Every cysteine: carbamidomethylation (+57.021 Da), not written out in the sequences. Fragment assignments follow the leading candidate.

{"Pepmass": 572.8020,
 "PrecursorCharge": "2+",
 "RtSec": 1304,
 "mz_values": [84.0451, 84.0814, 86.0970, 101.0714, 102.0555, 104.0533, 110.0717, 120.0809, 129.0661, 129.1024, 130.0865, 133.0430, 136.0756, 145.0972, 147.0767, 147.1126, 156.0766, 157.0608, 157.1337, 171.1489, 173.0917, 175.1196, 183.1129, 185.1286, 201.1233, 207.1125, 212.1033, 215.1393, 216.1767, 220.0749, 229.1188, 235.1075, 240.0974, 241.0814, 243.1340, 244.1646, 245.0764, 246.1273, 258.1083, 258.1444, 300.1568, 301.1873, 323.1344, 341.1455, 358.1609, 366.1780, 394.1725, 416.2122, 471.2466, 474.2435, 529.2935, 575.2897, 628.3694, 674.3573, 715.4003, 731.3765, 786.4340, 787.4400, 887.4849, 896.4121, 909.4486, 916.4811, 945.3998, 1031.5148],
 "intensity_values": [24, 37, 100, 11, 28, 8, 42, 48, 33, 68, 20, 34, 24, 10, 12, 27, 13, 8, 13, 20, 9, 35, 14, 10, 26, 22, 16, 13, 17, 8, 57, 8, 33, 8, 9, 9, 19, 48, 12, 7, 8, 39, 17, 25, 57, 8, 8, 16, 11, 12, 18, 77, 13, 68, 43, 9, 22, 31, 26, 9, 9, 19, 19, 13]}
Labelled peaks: y1 = 175.1196, y4 = 474.2435, y5 = 575.2897, y6 = 674.3573, y7 = 787.4400, y8 = 916.4811, y9 = 1031.5148, b2 = 229.1188, b3 = 358.1609, b4 = 471.2466, a2 = 201.1233, imm. E-H2O = 84.0451, imm. L/I = 86.0970, imm. E = 102.0555
Sequence: LDELVTNNAR
Match confidence: 99%
Not ruled out: none
Mods: none
Molecular formula: C47H81N15O18
Calculated mass: 1143.5884 Da
Matched intensity: 36%

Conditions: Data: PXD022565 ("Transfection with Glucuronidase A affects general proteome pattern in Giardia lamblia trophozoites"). Organism(s): Giardia duodenalis assemblage B. Sample details: strain: WBC6; material: trophozoites; genotype: wild type (untransfected); medium: modified TYI-S-33. Proteins were proteolysed with trypsin. How were the spectra acquired? On Q Exactive HF, using HCD.